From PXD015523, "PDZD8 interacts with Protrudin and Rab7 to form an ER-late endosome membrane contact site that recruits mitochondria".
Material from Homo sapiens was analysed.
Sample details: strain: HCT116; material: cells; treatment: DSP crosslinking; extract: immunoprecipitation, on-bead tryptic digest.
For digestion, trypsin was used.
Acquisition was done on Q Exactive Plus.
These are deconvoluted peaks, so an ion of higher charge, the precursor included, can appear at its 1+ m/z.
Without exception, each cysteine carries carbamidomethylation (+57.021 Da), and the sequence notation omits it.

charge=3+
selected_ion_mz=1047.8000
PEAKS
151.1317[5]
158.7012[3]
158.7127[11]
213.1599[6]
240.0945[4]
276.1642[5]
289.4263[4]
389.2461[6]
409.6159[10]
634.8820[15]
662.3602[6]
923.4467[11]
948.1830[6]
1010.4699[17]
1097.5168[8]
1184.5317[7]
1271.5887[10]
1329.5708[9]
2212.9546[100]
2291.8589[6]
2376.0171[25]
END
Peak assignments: 276.1642 (y2) | 389.2461 (y3) | 662.3602 (y5) | 923.4467 (y8) | 1010.4699 (y9) | 1097.5168 (y10) | 1184.5317 (y11) | 1271.5887 (y12) | 2212.9546 (y21) | 2376.0171 (y22)
Peptide: SSLDLSYYPTSSSTSFM(+15.99)SSSSSSSSWLTR
Probability correct: 0.90
Formula: C133H201N33O53S | Precursor error: +0.4 ppm | Intensity explained: 71% | Cleavages seen: 10 of 28